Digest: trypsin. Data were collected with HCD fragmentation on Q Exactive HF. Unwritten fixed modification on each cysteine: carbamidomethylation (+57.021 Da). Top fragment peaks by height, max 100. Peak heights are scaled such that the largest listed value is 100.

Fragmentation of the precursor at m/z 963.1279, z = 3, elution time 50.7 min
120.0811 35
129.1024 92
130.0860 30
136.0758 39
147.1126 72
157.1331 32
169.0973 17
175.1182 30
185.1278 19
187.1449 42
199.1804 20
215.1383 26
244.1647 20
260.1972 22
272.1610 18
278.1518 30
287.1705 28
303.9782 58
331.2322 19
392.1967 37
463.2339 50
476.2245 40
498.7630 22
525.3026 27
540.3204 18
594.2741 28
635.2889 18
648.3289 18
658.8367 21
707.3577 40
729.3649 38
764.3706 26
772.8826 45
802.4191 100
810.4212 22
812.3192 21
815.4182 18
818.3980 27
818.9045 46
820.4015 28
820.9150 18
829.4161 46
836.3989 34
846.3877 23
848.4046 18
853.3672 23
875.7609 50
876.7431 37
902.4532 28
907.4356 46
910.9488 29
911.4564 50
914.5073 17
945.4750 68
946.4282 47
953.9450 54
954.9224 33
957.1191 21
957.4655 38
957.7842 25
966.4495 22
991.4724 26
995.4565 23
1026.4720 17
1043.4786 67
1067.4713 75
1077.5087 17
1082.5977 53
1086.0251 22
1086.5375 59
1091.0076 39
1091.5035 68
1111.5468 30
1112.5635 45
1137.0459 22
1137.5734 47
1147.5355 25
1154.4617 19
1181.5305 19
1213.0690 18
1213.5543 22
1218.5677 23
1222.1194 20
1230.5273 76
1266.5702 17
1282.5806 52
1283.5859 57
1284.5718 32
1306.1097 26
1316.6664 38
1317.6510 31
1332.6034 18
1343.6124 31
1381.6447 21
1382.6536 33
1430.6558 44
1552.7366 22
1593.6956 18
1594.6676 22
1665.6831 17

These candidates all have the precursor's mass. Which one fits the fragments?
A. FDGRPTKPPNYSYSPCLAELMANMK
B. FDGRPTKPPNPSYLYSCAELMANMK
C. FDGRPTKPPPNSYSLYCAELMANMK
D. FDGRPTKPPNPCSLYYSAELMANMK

C. b and y ion matches: 17 for A, 22 for B, 26 for C and 17 for D.

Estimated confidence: 99%
Marked peaks:
  120.0811 F immonium
  129.1024 y1-H2O
  130.0860 y1-NH3
  136.0758 Y immonium
  147.1126 y1
  278.1518 y2
  392.1967 y3
  463.2339 y4
  476.2245 b4
  498.7630 b9++
  594.2741 y5
  707.3577 y6
  729.3649 b13++
  764.3706 b14-NH3++
  772.8826 b14++
  802.4191 b7
  818.3980 y7-H2O
  820.4015 b15-H2O++
  820.9150 b15-NH3++
  829.4161 b15++
  836.3989 y7
  875.7609 y23+++
  907.4356 y8
  910.9488 b16++
  911.4564 b16++ M+1
  946.4282 y16++
  957.1191 prec-H2O+++
  1026.4720 b18++
  1043.4786 y18++
  1067.4713 y9
  1091.0076 b19++
  1091.5035 b19++ M+1
  1147.5355 b20++
  1213.0690 b21++
  1230.5273 y10
  1343.6124 y11
  1430.6558 y12
  1593.6956 y13